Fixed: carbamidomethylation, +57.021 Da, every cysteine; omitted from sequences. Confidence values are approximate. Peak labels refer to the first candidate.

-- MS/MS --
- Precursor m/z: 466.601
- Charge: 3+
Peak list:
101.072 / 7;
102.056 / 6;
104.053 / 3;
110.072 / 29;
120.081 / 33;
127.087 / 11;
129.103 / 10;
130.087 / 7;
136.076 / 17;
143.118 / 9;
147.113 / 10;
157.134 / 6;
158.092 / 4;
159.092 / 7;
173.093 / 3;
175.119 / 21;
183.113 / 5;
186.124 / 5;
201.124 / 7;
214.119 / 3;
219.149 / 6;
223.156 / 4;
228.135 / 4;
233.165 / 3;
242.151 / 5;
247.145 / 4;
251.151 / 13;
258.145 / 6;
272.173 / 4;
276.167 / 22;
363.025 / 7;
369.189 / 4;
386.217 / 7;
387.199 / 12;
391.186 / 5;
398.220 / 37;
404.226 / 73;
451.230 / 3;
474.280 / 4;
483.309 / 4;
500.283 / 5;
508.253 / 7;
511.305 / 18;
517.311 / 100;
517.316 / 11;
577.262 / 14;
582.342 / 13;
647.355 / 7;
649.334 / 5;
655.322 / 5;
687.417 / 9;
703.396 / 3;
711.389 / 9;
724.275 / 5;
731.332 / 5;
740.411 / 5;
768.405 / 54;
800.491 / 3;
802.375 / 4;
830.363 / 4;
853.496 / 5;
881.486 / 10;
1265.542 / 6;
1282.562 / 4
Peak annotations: 101.07 Imm-Q; 102.06 Imm-E; 110.07 Imm-H; 120.08 Imm-F; 158.09 y1-NH3; 175.12 y1; 223.16 int. IH-CO; 233.17 a2; 242.15 int. IQ; 251.15 int. IH; 276.17 y2; 386.22 y3-H2O; 387.20 y3-NH3; 398.22 b3; 404.23 y3; 451.23 int. HLAE; 483.31 a4; 500.28 y4-NH3; 511.31 b4; 517.31 y4; 582.34 b5; 687.42 y6; 711.39 b6; 740.41 a7; 768.41 b7; 853.50 a8; 881.49 b8
Rank 1: FIHLAEGIIQTR
Reliability: 99%
Other possibilities: nothing close
Matched intensity: 69%
Bond coverage: 9 of 11
From protein: Aminodeoxychorismate synthase component 1 (pabB, A0A7H8UKS6)
Organism: Enterobacter cloacae
Residues whose order the peaks leave open: F1-H3

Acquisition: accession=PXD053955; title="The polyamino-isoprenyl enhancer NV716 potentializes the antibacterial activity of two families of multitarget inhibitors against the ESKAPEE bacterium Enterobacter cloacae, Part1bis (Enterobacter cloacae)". Source organism: Enterobacter cloacae. Sample conditions: strain: ATCC 23355; material: cell lysate; extract: streptavidin enrichment of click-labelled proteins. enzyme=trypsin. Which instrument? Q Exactive Plus. Where isotope peaks gave a fragment's charge, it was converted to its singly charged m/z.